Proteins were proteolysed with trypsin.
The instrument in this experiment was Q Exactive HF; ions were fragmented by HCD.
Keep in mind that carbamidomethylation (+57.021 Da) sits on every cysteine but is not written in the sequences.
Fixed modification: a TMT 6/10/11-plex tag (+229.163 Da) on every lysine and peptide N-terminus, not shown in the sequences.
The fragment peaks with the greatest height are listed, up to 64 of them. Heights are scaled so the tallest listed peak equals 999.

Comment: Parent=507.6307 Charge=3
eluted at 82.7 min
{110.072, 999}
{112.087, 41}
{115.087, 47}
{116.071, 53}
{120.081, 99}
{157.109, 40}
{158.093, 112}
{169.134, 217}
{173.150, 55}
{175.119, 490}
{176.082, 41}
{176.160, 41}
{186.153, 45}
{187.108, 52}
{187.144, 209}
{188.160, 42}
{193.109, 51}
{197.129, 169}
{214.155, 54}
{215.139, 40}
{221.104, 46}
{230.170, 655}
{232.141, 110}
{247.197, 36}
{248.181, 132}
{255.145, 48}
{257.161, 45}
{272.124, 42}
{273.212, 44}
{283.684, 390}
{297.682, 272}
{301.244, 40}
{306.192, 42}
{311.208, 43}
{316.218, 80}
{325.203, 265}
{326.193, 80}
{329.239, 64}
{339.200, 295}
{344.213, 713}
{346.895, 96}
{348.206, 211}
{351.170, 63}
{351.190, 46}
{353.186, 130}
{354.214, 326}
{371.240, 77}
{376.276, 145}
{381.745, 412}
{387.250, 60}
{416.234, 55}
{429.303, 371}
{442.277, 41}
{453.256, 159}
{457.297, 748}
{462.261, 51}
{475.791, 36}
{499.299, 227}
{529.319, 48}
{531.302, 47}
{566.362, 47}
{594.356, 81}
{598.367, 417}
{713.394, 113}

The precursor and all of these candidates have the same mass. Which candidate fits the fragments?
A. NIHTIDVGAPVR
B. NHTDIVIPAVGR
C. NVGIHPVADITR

The peptide is NIHTIDVGAPVR (A).

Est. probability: 99%
Explained peaks:
| m/z | ion |
|---|---|
| 110.072 | immonium H |
| 457.297 | b2 |
| 344.213 | b1 |
| 230.170 | tag ion |
| 175.119 | y1 |
| 598.367 | y6 |
| 429.303 | a2 |
| 354.214 | y3-NH3 |
| 339.200 | b4-H2O++ |
| 297.682 | b3++ |
| 499.299 | y5 |
| 169.134 | int PV-CO |
| 348.206 | b4++ |
| 187.144 | int TI-CO |
| 197.129 | int PV |
| 453.256 | b6-H2O++ |
| 713.394 | y7 |
| 158.093 | y1-NH3 |
| 594.356 | b3 |
| 316.218 | a1 |
| 371.240 | y3 |
| 462.261 | b6++ |
| 566.362 | a3 |
| 531.302 | b8-H2O++ |
| 257.161 | y2-NH3 |
| 272.124 | int DVG |
| 112.087 | immonium R-NH3 |
| 442.277 | y4 |
| 215.139 | int TI |
| 157.109 | y1-H2O |